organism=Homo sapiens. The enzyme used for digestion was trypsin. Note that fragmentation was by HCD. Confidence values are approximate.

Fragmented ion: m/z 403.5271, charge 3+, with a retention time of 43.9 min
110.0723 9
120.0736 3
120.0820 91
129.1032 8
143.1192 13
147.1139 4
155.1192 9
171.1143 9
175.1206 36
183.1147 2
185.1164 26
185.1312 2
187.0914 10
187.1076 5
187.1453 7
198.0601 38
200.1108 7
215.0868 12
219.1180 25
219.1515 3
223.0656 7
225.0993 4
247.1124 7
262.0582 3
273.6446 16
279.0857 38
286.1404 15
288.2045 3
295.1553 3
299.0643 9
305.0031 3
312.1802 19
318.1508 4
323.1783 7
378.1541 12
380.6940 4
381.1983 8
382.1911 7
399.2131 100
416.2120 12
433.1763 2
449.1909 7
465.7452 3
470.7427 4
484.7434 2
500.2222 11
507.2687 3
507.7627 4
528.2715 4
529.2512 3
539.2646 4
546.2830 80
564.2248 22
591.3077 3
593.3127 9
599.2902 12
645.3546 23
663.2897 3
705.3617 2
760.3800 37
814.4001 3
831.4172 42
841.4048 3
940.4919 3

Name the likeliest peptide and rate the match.
* MM[Oxidation]VADVFSHR, fairly high, 85%
* M[Oxidation]MVADVFSHR, very low, 15%

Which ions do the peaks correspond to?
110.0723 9 imm. H
120.0736 3 none
120.0820 91 imm. F
129.1032 8 none
143.1192 13 internal VA-CO
147.1139 4 none
155.1192 9 none
171.1143 9 internal VA
175.1206 36 y1
183.1147 2 none
185.1164 26 none
185.1312 2 none
187.0914 10 none
187.1076 5 none
187.1453 7 none
198.0601 38 none
200.1108 7 y3(2+)
215.0868 12 b2-CH4SO
219.1180 25 internal M[Oxidation]V-CO
219.1515 3 none
223.0656 7 none
225.0993 4 internal SH
247.1124 7 internal M[Oxidation]V
262.0582 3 none
273.6446 16 y4(2+)
279.0857 38 b2
286.1404 15 internal VAD
288.2045 3 none
295.1553 3 y2-NH3
299.0643 9 none
305.0031 3 none
312.1802 19 y2
318.1508 4 internal M[Oxidation]VA
323.1783 7 y5(2+)
378.1541 12 b3
380.6940 4 y6(2+)
381.1983 8 y3-H2O
382.1911 7 p-CH4SO(3+)
399.2131 100 y3
416.2120 12 y7(2+)
433.1763 2 internal M[Oxidation]VAD
449.1909 7 b4
465.7452 3 y8(2+)
470.7427 4 none
484.7434 2 none
500.2222 11 b5-CH4SO
507.2687 3 y9-CH4SO(2+)
507.7627 4 none
528.2715 4 y4-H2O
529.2512 3 y4-NH3
539.2646 4 y9(2+)
546.2830 80 y4
564.2248 22 b5
591.3077 3 none
593.3127 9 none
599.2902 12 b6-CH4SO
645.3546 23 y5
663.2897 3 b6
705.3617 2 none
760.3800 37 y6
814.4001 3 none
831.4172 42 y7
841.4048 3 none
940.4919 3 none

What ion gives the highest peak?
Ion y3 is the peak at m/z 399.2131: the last 3 residues (SHR), charge 1+.

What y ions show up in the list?
y1, y2, y3, y4, y5, y6, y7, y8 and y9.

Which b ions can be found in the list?
b2, b3, b4, b5 and b6.

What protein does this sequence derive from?
Ubiquitin carboxyl-terminal hydrolase 11 (USP11, P51784), residues 540 to 549.